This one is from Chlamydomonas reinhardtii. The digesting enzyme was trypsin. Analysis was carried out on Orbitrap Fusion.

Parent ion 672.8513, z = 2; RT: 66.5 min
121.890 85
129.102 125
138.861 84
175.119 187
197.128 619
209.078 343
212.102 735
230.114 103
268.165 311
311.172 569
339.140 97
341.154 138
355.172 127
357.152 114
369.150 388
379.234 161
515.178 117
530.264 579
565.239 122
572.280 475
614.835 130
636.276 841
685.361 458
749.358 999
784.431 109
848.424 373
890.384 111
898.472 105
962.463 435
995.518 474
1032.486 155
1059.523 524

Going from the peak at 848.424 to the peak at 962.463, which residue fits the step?
The step is 114.039; asparagine (N) has residue mass 114.043 and matches it.

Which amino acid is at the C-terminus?
That is arginine (R).

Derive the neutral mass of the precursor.
Neutral mass: 1343.688 Da; formula: (m/z − 1.00728) × 2.

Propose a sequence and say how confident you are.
{"LTAPNVIANM[Oxidation]ER": 0.99}

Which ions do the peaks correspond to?
y1 at 175.12; b2-H2O at 197.13; int(PN) at 212.10; b3-H2O at 268.17; int(PNV) at 311.17; y9++ at 530.26; y4 at 565.24; y5-CH4SO at 572.28; y5 at 636.28; y6-CH4SO at 685.36; y6 at 749.36; y7-CH4SO at 784.43; y7 at 848.42; y8-CH4SO at 898.47; y8 at 962.46; y9-CH4SO at 995.52; y9 at 1059.52

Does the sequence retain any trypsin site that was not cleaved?
Zero missed sites.

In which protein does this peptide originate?
protein-histidine N-methyltransferase (CHLRE_08g378250v5, A0A2K3DHU7), residues 166 to 177.

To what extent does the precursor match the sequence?
Theoretical m/z 672.8506; mass error +1.0 ppm.

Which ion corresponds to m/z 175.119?
m/z: 175.119 | Ion: y1 | Description: the last residue (R), charge 1+